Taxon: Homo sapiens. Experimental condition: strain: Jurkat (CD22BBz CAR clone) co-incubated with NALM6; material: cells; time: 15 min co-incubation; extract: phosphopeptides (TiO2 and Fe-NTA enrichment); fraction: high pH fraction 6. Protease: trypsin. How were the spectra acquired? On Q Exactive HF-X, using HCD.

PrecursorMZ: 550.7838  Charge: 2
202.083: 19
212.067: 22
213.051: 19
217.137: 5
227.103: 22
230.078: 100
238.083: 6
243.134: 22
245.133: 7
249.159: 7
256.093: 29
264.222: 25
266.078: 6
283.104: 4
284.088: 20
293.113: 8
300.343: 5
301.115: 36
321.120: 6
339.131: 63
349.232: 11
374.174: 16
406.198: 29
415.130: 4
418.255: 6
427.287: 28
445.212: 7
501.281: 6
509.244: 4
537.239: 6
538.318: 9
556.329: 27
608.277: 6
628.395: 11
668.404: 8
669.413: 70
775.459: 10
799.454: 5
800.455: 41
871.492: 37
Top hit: DNAMLEYLK(+4)
ID confidence: 99%
Modified residues: a SILAC label on K9
Monoisotopic mass: 1099.5522 Da
Explained intensity: 73%
Backbone bonds with an ion: 6 of 8
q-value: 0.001
From protein: Ezrin (EZR, P15311)
Annotated peaks: 264.22 is y2, 427.29 is y3, 556.33 is y4, 669.41 is y5, 800.46 is y6, 871.49 is y7, 230.08 is b2, 301.12 is b3, 538.32 is y4-H2O, 212.07 is b2-H2O, 213.05 is b2-NH3, 283.10 is b3-H2O, 284.09 is b3-NH3, 415.13 is b4-NH3, 202.08 is a2, 217.14 is ML-CO internal, 243.13 is LE internal, 245.13 is ML internal, 293.11 is EY internal, 374.17 is MLE internal, 406.20 is LEY internal, 445.21 is AMLE internal, 537.24 is MLEY internal